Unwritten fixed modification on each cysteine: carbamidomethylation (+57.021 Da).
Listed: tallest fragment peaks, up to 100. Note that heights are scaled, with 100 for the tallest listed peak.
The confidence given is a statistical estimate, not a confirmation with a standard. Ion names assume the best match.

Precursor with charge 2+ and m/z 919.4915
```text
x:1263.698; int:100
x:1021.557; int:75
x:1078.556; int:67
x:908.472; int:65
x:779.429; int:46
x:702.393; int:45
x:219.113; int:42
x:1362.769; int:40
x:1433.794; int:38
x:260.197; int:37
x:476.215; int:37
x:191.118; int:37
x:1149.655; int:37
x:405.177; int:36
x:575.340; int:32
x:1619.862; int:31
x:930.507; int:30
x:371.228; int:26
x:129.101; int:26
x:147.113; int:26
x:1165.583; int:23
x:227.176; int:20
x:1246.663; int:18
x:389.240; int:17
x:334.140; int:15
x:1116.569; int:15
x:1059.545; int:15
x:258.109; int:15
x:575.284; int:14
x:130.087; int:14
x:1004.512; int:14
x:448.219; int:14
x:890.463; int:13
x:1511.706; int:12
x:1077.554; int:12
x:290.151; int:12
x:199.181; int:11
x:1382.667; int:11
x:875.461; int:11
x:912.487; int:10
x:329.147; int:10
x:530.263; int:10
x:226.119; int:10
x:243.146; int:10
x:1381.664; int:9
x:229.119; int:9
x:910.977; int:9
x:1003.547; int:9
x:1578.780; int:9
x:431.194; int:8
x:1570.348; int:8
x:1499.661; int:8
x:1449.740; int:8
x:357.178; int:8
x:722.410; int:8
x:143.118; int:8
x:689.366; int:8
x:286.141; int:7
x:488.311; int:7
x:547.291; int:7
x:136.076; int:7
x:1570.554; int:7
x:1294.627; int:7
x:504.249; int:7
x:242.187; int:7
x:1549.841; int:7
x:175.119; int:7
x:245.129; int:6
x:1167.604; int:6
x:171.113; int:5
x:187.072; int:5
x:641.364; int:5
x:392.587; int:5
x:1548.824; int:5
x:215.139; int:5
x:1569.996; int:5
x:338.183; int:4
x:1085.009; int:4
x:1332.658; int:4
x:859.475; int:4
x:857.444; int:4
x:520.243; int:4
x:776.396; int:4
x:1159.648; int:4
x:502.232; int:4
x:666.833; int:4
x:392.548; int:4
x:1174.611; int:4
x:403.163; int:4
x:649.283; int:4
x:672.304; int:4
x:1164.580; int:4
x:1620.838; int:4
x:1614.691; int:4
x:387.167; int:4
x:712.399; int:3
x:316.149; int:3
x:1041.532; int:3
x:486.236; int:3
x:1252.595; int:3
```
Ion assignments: {"147.113": "y1 +K", "260.197": "y2 +L", "389.240": "y3 +E", "488.311": "y4 +V", "575.340": "y5 +S", "722.410": "y6 +F", "779.429": "y7 +G", "908.472": "y8 +E", "1021.557": "y9 +I", "1149.655": "y10 +K", "1263.698": "y11 +N", "1362.769": "y12 +V", "1433.794": "y13 +A", "1548.824": "y14 +D", "1619.862": "y15 +A", "219.113": "b2 +AF", "290.151": "b3 +A", "405.177": "b4 +D", "476.215": "b5 +A", "575.284": "b6 +V", "930.507": "b9 +NKI", "1059.545": "b10 +E", "1116.569": "b11 +G", "1449.740": "b14 +FSV", "1578.780": "b15 +E", "129.101": "y1-H2O", "130.087": "y1-NH3", "242.187": "y2-H2O", "371.228": "y3-H2O", "890.463": "y8-H2O", "1003.547": "y9-H2O", "1246.663": "y11-NH3", "875.461": "y16-NH3++", "387.167": "b4-H2O", "672.304": "b7-NH3", "912.487": "b9-H2O", "1041.532": "b10-H2O", "1332.658": "b13-H2O", "666.833": "b13-H2O++", "191.118": "a2", "448.219": "a5", "547.291": "a6", "910.977": "p-NH3++", "143.118": "internal AV-CO", "171.113": "internal AV", "187.072": "internal AD", "229.119": "internal VE", "243.146": "internal NK", "258.109": "internal ADA", "286.141": "internal DAV", "316.149": "internal SVE", "334.140": "internal FAD", "357.178": "internal ADAV"}
Candidate: AFADAVNKIEGFSVELK (confident, 99%)
Error: +3.4 ppm
Cleavages seen: 15 of 16
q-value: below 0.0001
Precursor neutral mass: 1836.968 Da
Residues whose order the peaks leave open: A1-F2

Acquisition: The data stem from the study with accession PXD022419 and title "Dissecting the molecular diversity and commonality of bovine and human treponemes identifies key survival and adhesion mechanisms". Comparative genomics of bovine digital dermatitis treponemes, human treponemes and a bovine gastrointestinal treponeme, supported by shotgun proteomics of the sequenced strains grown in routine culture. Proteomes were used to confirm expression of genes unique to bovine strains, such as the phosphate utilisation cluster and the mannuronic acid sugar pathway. Sample details: organism: Treponema phagedenis; material: cell pellet. Protease for the digest: trypsin. For these measurements the instrument was Q Exactive.